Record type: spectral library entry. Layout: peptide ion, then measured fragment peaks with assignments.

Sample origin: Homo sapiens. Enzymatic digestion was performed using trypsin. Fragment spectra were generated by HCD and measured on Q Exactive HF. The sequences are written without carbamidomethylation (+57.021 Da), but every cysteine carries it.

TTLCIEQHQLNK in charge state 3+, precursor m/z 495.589
101.071, 13 = Q immonium; 110.072, 22 = H immonium; 112.076, 10; 116.071, 24; 120.081, 34; 127.087, 10;
129.103, 55 = y1-H2O; 130.087, 100 = y1-NH3; 131.082, 12 = y2++; 131.118, 23; 133.043, 13 = C(cam) immonium; 133.061, 19;
136.076, 29; 143.118, 14; 147.113, 29 = y1; 154.721, 8; 155.082, 14; 155.118, 9;
157.098, 26; 159.076, 15; 164.700, 10; 167.082, 16; 173.093, 11; 173.129, 76;
175.107, 40 = a2; 175.120, 22; 185.093, 31 = b2-H2O; 185.164, 9; 187.144, 40; 201.124, 29;
203.103, 20 = b2; 209.024, 8; 215.139, 20; 217.084, 11; 226.118, 11; 226.156, 10;
233.094, 25; 242.151, 12; 246.128, 73; 261.091, 18; 261.156, 17 = y2; 274.122, 30;
295.128, 36; 342.150, 9; 374.243, 12 = y3; 379.133, 9; 477.272, 37; 502.297, 13 = y4;
531.289, 27; 585.292, 29 = y9++; 591.291, 18; 599.314, 15; 630.354, 22; 636.307, 15;
639.352, 13 = y5; 729.424, 30; 788.412, 14; 1009.536, 11 = y8; 1169.552, 11 = y9
Est. probability: 99%

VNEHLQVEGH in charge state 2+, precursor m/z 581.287
102.055, 10 = E immonium; 110.072, 100 = H immonium; 120.081, 8; 129.102, 35; 136.076, 14; 136.237, 8;
147.113, 17; 156.077, 98 = y1; 158.092, 9; 167.091, 8; 169.097, 8; 173.128, 8;
175.119, 20; 186.701, 7; 198.085, 8; 213.099, 48 = y2; 214.119, 15 = b2; 220.063, 8;
226.082, 15 = int. NE-H2O; 244.093, 19 = int. NE; 258.107, 10; 261.616, 8; 264.869, 8; 305.181, 22;
342.142, 14 = y3; 440.775, 9; 441.207, 16 = y4; 452.224, 24 = a4; 465.721, 9 = y8-H2O++; 480.220, 20 = b4;
500.623, 9; 509.064, 8; 511.300, 16; 513.316, 10; 531.747, 17 = y9++; 545.306, 12;
552.240, 9 = y5-NH3; 569.270, 10 = y5; 633.715, 8; 654.588, 8; 682.353, 21 = y6; 711.547, 8;
721.360, 13 = b6; 820.419, 15 = b7
Est. probability: 99%

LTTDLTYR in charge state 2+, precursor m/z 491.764
101.072, 4; 103.055, 4; 110.072, 12; 112.087, 3 = R-NH3 immonium; 114.128, 5; 120.081, 100;
125.108, 7; 127.087, 4; 130.087, 5; 136.076, 9 = Y immonium; 142.123, 23; 152.107, 14;
156.077, 5; 157.097, 6; 158.092, 6 = y1-NH3; 169.134, 8; 171.113, 3; 175.120, 18 = y1;
185.093, 5; 185.165, 5; 187.144, 40 = a2; 191.107, 3; 197.129, 14 = b2-H2O; 201.124, 3;
203.103, 3; 207.124, 4; 215.139, 16 = b2; 217.082, 6; 219.149, 44; 230.113, 7;
233.165, 6; 235.118, 4; 242.114, 4; 247.144, 10; 261.160, 7; 262.086, 5;
279.134, 69; 321.161, 8 = y2-NH3; 333.124, 7; 338.182, 6 = y2; 349.163, 4; 404.204, 3;
413.202, 3 = b4-H2O; 417.212, 25; 431.213, 4 = b4; 439.232, 12 = y3; 450.218, 8; 499.250, 4;
527.760, 4; 552.315, 35 = y4; 555.769, 9; 556.269, 20; 590.326, 7; 612.812, 17;
667.344, 23 = y5; 750.373, 4 = y6-H2O; 762.375, 13; 768.389, 60 = y6; 833.413, 5; 851.428, 4 = y7-H2O;
869.433, 32 = y7; 879.416, 4; 899.432, 3; 900.430, 6
Est. probability: 99%